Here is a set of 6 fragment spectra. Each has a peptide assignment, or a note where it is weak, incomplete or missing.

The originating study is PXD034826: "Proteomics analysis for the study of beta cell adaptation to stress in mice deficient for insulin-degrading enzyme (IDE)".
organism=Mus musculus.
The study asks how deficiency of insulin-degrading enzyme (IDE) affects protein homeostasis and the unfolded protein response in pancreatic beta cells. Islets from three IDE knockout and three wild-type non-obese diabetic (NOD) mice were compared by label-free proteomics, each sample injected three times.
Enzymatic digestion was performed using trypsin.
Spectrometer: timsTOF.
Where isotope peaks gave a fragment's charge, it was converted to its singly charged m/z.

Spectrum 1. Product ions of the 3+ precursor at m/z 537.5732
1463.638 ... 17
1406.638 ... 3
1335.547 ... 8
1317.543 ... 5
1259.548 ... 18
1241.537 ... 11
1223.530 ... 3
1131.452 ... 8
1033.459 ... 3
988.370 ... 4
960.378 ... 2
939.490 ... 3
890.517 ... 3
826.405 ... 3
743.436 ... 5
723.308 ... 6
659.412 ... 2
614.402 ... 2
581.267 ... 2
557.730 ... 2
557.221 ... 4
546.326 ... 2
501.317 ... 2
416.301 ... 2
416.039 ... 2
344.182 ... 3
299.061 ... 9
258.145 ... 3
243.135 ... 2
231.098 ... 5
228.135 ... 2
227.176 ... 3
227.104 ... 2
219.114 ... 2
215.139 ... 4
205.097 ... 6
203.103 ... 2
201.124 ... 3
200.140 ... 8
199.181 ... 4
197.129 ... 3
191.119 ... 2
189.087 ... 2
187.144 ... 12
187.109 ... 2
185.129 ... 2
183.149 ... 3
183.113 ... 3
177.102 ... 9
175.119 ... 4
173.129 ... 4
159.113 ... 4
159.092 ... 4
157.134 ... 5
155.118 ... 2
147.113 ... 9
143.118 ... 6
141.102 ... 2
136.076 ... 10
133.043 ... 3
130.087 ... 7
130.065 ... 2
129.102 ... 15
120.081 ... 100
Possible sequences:
  FGFPEGSVELYAEK and a calcium ion in place of two protons (+37.947 Da), position not fixed by the fragments (90%)
Organism: Mus musculus
Peak labels:
1463.638 ... 17 y13
1406.638 ... 3 none
1335.547 ... 8 b12
1317.543 ... 5 b12-18
1259.548 ... 18 y11
1241.537 ... 11 y11-18
1223.530 ... 3 none
1131.452 ... 8 none
1033.459 ... 3 y9
988.370 ... 4 b9
960.378 ... 2 a9
939.490 ... 3 none
890.517 ... 3 none
826.405 ... 3 none
743.436 ... 5 none
723.308 ... 6 y13-18^2
659.412 ... 2 none
614.402 ... 2 none
581.267 ... 2 none
557.730 ... 2 none
557.221 ... 4 none
546.326 ... 2 none
501.317 ... 2 none
416.301 ... 2 none
416.039 ... 2 none
344.182 ... 3 none
299.061 ... 9 none
258.145 ... 3 y2-18
243.135 ... 2 none
231.098 ... 5 none
228.135 ... 2 none
227.176 ... 3 none
227.104 ... 2 PE internal
219.114 ... 2 none
215.139 ... 4 none
205.097 ... 6 b2
203.103 ... 2 none
201.124 ... 3 none
200.140 ... 8 none
199.181 ... 4 none
197.129 ... 3 none
191.119 ... 2 none
189.087 ... 2 none
187.144 ... 12 none
187.109 ... 2 SV internal
185.129 ... 2 none
183.149 ... 3 none
183.113 ... 3 none
177.102 ... 9 a2
175.119 ... 4 none
173.129 ... 4 none
159.113 ... 4 SV-28 internal
159.092 ... 4 none
157.134 ... 5 none
155.118 ... 2 none
147.113 ... 9 y1
143.118 ... 6 none
141.102 ... 2 none
136.076 ... 10 imm. Y
133.043 ... 3 none
130.087 ... 7 y1-17
130.065 ... 2 none
129.102 ... 15 y1-18
120.081 ... 100 imm. F

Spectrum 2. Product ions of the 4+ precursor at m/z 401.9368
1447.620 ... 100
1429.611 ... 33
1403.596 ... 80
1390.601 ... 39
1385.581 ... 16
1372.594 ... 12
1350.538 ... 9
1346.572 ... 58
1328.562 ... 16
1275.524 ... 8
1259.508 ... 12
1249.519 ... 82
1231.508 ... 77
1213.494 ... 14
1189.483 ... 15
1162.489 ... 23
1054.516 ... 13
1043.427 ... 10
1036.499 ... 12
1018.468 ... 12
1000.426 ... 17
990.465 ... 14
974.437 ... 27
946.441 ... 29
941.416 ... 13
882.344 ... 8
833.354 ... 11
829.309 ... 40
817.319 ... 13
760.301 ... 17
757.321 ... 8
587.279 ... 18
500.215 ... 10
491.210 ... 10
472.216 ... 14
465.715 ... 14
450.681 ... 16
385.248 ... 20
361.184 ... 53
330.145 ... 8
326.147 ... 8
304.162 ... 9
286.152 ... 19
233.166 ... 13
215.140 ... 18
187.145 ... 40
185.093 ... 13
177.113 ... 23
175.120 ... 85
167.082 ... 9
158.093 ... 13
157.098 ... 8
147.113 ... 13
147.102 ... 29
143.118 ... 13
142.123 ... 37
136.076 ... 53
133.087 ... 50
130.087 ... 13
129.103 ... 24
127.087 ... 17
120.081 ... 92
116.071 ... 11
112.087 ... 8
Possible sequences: unassigned

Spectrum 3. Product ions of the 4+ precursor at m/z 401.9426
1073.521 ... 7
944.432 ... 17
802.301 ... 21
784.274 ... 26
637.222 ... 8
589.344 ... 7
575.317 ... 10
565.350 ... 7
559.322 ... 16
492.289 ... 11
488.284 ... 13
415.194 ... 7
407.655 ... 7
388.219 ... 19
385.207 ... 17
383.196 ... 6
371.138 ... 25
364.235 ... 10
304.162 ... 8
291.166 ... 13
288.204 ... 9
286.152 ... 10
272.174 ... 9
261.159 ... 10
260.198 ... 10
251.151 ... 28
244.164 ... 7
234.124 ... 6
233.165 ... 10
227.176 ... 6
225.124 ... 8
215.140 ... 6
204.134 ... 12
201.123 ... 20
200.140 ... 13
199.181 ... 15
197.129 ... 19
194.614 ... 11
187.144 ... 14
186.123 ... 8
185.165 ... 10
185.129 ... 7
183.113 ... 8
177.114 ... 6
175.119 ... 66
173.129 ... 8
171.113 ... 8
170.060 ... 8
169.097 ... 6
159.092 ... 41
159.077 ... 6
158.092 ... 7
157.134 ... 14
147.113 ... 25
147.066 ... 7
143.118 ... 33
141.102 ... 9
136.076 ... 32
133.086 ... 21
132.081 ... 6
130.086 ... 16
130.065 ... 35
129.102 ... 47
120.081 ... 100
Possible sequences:
  IHLQLWDTAGQER + a calcium ion in place of two protons (+37.947 Da) (site open) (90%)
Organism: Mus musculus
Peak labels:
1073.521 ... 7 none
944.432 ... 17 b7
802.301 ... 21 none
784.274 ... 26 none
637.222 ... 8 none
589.344 ... 7 none
575.317 ... 10 none
565.350 ... 7 none
559.322 ... 16 none
492.289 ... 11 b4
488.284 ... 13 none
415.194 ... 7 y3-17
407.655 ... 7 y7^2
388.219 ... 19 none
385.207 ... 17 none
383.196 ... 6 none
371.138 ... 25 none
364.235 ... 10 b3
304.162 ... 8 y2
291.166 ... 13 none
288.204 ... 9 none
286.152 ... 10 y2-18
272.174 ... 9 none
261.159 ... 10 none
260.198 ... 10 none
251.151 ... 28 b2
244.164 ... 7 none
234.124 ... 6 none
233.165 ... 10 none
227.176 ... 6 none
225.124 ... 8 none
215.140 ... 6 none
204.134 ... 12 none
201.123 ... 20 none
200.140 ... 13 none
199.181 ... 15 none
197.129 ... 19 none
194.614 ... 11 none
187.144 ... 14 none
186.123 ... 8 none
185.165 ... 10 none
185.129 ... 7 none
183.113 ... 8 none
177.114 ... 6 none
175.119 ... 66 y1
173.129 ... 8 none
171.113 ... 8 none
170.060 ... 8 none
169.097 ... 6 none
159.092 ... 41 imm. W
159.077 ... 6 none
158.092 ... 7 y1-17
157.134 ... 14 none
147.113 ... 25 none
147.066 ... 7 none
143.118 ... 33 none
141.102 ... 9 none
136.076 ... 32 none
133.086 ... 21 none
132.081 ... 6 none
130.086 ... 16 none
130.065 ... 35 none
129.102 ... 47 none
120.081 ... 100 none

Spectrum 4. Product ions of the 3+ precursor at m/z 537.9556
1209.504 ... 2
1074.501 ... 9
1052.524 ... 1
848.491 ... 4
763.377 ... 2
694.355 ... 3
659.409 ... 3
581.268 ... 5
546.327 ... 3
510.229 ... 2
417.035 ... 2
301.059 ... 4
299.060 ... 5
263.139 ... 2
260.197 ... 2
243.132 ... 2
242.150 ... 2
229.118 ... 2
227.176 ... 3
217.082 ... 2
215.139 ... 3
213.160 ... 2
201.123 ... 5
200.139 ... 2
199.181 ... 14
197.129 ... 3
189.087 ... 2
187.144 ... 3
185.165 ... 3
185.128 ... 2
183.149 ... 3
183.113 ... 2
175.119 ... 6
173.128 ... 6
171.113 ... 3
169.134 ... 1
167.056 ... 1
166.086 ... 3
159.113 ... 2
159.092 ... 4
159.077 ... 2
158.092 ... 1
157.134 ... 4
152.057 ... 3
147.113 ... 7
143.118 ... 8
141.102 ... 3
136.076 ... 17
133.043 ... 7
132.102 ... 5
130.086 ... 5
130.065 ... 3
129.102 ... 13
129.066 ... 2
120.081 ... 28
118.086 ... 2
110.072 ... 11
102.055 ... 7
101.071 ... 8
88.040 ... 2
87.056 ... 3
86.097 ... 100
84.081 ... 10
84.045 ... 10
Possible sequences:
  SLH(cam)DALC(cam)VLAQTVK (45%)
  (cam)-SLHDALC(cam)VLAQTVK (15%)
  SLHD(cam)ALC(cam)VLAQTVK (15%)
  something unlisted (25%)
Peak labels (top candidate):
1209.504 ... 2 none
1074.501 ... 9 none
1052.524 ... 1 none
848.491 ... 4 none
763.377 ... 2 none
694.355 ... 3 b6
659.409 ... 3 y6
581.268 ... 5 b5
546.327 ... 3 y5
510.229 ... 2 b4
417.035 ... 2 none
301.059 ... 4 none
299.060 ... 5 none
263.139 ... 2 none
260.197 ... 2 none
243.132 ... 2 none
242.150 ... 2 none
229.118 ... 2 none
227.176 ... 3 none
217.082 ... 2 none
215.139 ... 3 none
213.160 ... 2 none
201.123 ... 5 b2
200.139 ... 2 none
199.181 ... 14 none
197.129 ... 3 none
189.087 ... 2 none
187.144 ... 3 none
185.165 ... 3 none
185.128 ... 2 none
183.149 ... 3 none
183.113 ... 2 b2-18
175.119 ... 6 none
173.128 ... 6 a2
171.113 ... 3 none
169.134 ... 1 none
167.056 ... 1 none
166.086 ... 3 none
159.113 ... 2 none
159.092 ... 4 none
159.077 ... 2 none
158.092 ... 1 none
157.134 ... 4 none
152.057 ... 3 none
147.113 ... 7 y1
143.118 ... 8 none
141.102 ... 3 none
136.076 ... 17 none
133.043 ... 7 imm. C(cam)
132.102 ... 5 none
130.086 ... 5 y1-17
130.065 ... 3 none
129.102 ... 13 y1-18
129.066 ... 2 none
120.081 ... 28 none
118.086 ... 2 none
110.072 ... 11 imm. H
102.055 ... 7 none
101.071 ... 8 imm. Q
88.040 ... 2 imm. D
87.056 ... 3 none
86.097 ... 100 imm. L/I
84.081 ... 10 imm. K-17
84.045 ... 10 imm. Q-17

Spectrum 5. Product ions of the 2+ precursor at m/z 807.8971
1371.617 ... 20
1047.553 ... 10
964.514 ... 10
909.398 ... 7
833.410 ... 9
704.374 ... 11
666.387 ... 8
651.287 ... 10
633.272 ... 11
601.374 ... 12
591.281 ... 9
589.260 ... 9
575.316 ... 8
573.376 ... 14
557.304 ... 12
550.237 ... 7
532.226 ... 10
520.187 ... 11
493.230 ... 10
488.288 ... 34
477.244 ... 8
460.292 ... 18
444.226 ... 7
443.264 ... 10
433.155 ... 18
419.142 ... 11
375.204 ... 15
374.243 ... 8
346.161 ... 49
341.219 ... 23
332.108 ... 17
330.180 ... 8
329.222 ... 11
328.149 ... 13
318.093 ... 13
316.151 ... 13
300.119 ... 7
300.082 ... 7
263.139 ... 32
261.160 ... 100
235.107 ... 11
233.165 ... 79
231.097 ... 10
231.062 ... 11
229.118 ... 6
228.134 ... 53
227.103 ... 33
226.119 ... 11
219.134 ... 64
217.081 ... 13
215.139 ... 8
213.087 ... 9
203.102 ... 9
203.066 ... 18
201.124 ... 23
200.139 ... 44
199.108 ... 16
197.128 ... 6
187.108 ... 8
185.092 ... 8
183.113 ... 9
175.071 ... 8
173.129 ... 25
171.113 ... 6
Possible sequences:
  LFIGGLSFETTDDSL (99%)
Formula: C73H111N15O26
Calculated monoisotopic mass: 1613.7825 Da
Error: -1.7 ppm
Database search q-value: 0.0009
Residues the ladder does not order: L1-F2, S7-E9, T11-D13, S14-L15
Peak labels:
1371.617 ... 20 none
1047.553 ... 10 b10-18
964.514 ... 10 b9
909.398 ... 7 none
833.410 ... 9 none
704.374 ... 11 none
666.387 ... 8 none
651.287 ... 10 y6
633.272 ... 11 y6-18
601.374 ... 12 b6
591.281 ... 9 none
589.260 ... 9 none
575.316 ... 8 none
573.376 ... 14 a6
557.304 ... 12 none
550.237 ... 7 y5
532.226 ... 10 y5-18
520.187 ... 11 none
493.230 ... 10 none
488.288 ... 34 b5
477.244 ... 8 none
460.292 ... 18 a5
444.226 ... 7 none
443.264 ... 10 none
433.155 ... 18 TTDD internal
419.142 ... 11 TDDS internal
375.204 ... 15 FIGG internal
374.243 ... 8 b3
346.161 ... 49 none
341.219 ... 23 IGGL internal
332.108 ... 17 TDD internal
330.180 ... 8 none
329.222 ... 11 none
328.149 ... 13 none
318.093 ... 13 DDS internal
316.151 ... 13 y3-18
300.119 ... 7 none
300.082 ... 7 DDS-18 internal
263.139 ... 32 none
261.160 ... 100 b2
235.107 ... 11 none
233.165 ... 79 a2
231.097 ... 10 none
231.062 ... 11 none
229.118 ... 6 none
228.134 ... 53 IGG internal
227.103 ... 33 none
226.119 ... 11 none
219.134 ... 64 y2
217.081 ... 13 none
215.139 ... 8 none
213.087 ... 9 none
203.102 ... 9 none
203.066 ... 18 none
201.124 ... 23 y2-18
200.139 ... 44 none
199.108 ... 16 none
197.128 ... 6 none
187.108 ... 8 none
185.092 ... 8 none
183.113 ... 9 none
175.071 ... 8 none
173.129 ... 25 none
171.113 ... 6 none

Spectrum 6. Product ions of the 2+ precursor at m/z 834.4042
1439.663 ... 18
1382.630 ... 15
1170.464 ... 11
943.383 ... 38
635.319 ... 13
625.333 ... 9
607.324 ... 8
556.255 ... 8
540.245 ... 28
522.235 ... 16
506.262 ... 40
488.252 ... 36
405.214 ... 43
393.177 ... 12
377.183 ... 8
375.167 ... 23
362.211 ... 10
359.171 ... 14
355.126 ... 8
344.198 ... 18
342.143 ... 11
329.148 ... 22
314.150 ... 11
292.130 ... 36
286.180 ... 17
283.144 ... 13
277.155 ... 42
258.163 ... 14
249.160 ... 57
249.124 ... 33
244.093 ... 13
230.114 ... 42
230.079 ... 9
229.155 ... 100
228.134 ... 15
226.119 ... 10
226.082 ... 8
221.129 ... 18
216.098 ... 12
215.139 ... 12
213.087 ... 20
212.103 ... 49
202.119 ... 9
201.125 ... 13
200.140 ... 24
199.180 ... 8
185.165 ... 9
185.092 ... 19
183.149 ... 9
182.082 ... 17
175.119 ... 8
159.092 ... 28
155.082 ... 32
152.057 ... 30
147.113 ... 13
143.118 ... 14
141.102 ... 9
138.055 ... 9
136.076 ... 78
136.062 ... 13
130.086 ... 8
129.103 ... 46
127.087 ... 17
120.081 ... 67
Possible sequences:
  ISMSHEEEPLGTAGPL (60%)
  something unlisted (40%)
Peak labels:
1439.663 ... 18 b14
1382.630 ... 15 b13
1170.464 ... 11 none
943.383 ... 38 b8
635.319 ... 13 none
625.333 ... 9 none
607.324 ... 8 none
556.255 ... 8 b5
540.245 ... 28 none
522.235 ... 16 none
506.262 ... 40 none
488.252 ... 36 none
405.214 ... 43 none
393.177 ... 12 none
377.183 ... 8 none
375.167 ... 23 none
362.211 ... 10 none
359.171 ... 14 none
355.126 ... 8 none
344.198 ... 18 none
342.143 ... 11 none
329.148 ... 22 none
314.150 ... 11 b3-18
292.130 ... 36 none
286.180 ... 17 y3
283.144 ... 13 none
277.155 ... 42 none
258.163 ... 14 none
249.160 ... 57 none
249.124 ... 33 none
244.093 ... 13 none
230.114 ... 42 none
230.079 ... 9 none
229.155 ... 100 y2
228.134 ... 15 none
226.119 ... 10 none
226.082 ... 8 none
221.129 ... 18 none
216.098 ... 12 none
215.139 ... 12 none
213.087 ... 20 none
212.103 ... 49 none
202.119 ... 9 none
201.125 ... 13 b2
200.140 ... 24 none
199.180 ... 8 none
185.165 ... 9 none
185.092 ... 19 none
183.149 ... 9 none
182.082 ... 17 none
175.119 ... 8 none
159.092 ... 28 none
155.082 ... 32 none
152.057 ... 30 none
147.113 ... 13 none
143.118 ... 14 none
141.102 ... 9 none
138.055 ... 9 none
136.076 ... 78 none
136.062 ... 13 none
130.086 ... 8 none
129.103 ... 46 none
127.087 ... 17 none
120.081 ... 67 none